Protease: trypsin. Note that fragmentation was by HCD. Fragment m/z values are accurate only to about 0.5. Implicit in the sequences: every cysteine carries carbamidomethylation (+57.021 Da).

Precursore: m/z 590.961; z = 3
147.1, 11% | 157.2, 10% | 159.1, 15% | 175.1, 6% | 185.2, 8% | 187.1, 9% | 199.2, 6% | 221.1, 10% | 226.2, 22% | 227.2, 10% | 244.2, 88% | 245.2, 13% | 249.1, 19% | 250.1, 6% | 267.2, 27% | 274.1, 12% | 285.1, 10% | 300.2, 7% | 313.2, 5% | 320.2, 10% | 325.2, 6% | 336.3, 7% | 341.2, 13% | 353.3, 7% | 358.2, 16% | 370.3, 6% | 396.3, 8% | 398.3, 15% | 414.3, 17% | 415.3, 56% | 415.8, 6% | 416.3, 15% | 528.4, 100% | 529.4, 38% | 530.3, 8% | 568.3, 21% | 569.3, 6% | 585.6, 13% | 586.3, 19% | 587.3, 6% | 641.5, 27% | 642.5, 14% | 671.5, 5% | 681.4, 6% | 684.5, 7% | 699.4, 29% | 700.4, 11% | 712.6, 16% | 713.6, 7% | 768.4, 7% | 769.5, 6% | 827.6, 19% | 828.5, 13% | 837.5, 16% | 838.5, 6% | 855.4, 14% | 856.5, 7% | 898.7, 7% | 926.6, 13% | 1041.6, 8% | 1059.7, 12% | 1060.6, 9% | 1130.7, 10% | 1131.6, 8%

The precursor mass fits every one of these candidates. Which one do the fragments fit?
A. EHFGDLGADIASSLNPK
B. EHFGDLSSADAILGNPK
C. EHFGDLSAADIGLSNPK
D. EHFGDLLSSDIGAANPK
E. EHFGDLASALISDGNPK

B, which is EHFGDLSSADAILGNPK.

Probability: 99%
Identified fragments:
- 147.1: y1
- 244.2: y2
- 358.2: y3
- 415.3: y4
- 528.4: y5
- 641.5: y6
- 712.6: y7
- 827.6: y8
- 898.7: y9
- 267.2: b2
- 586.3: b5
- 699.4: b6
- 1059.7: b10
- 1130.7: b11
- 226.2: y2-H2O
- 341.2: y3-NH3
- 398.3: y4-NH3
- 396.3: b3-H2O
- 568.3: b5-H2O
- 681.4: b6-H2O
- 768.4: b7-H2O
- 855.4: b8-H2O
- 414.3: b3 or y8++
- 529.4: y5 M+1
- 569.3: b5-H2O M+1
- 587.3: b5 M+1
- 642.5: y6 M+1
- 700.4: b6 M+1
- 713.6: y7 M+1
- 828.5: y8 M+1
- 856.5: b8-H2O M+1
- 1060.6: b10 M+1
- 1131.6: b11 M+1